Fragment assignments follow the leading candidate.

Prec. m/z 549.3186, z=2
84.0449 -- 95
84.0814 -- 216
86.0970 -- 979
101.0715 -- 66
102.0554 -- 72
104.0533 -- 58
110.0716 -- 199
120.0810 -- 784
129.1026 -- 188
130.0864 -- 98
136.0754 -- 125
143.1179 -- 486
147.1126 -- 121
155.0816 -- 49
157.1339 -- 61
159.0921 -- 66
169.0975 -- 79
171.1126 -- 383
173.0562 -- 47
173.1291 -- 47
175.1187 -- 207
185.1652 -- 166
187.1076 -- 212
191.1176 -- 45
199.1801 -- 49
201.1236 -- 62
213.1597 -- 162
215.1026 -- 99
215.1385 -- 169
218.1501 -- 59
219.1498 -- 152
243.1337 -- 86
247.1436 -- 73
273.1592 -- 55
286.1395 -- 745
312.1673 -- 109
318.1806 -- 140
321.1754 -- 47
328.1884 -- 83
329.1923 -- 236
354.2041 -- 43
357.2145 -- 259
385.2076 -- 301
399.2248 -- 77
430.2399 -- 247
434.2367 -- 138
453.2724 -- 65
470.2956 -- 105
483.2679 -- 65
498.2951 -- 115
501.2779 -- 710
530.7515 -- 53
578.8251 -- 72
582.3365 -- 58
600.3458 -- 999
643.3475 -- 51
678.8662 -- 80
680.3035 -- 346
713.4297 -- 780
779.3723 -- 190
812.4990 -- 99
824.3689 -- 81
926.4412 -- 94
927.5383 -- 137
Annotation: 175.1187 = y1 +R; 329.1923 = y3 +PG; 430.2399 = y4 +T; 501.2779 = y5 +A; 600.3458 = y6 +V; 713.4297 = y7 +L; 357.2145 = y7 2+; 812.4990 = y8 +V; 171.1126 = b2 +GL; 286.1395 = b3 +D; 385.2076 = b4 +V; 498.2951 = b5 +L; 312.1673 = y3-NH3; 483.2679 = y5-H2O; 582.3365 = y6-H2O; 143.1179 = a2; 470.2956 = a5; 155.0816 = internal PG; 185.1652 = internal VL-CO; 187.1076 = internal DV-CO; 213.1597 = internal VL; 215.1026 = internal DV; 328.1884 = internal LDV; 86.0970 = imm(L/I)
Putative peptide: GLDVLVATPGR (0.99)
PTMs: none
Mass error: -1.3 ppm
Matched intensity: 62%
Cleavages seen: 8 of 10
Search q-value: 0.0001
Measured neutral mass: 1096.623 Da

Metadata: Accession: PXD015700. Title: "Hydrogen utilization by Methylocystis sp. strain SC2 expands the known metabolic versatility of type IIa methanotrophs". The sample originates from Methylocystis hydrogenophila. Proteins were cut into peptides with trypsin. The mass spectrometer used for acquisition was Q Exactive.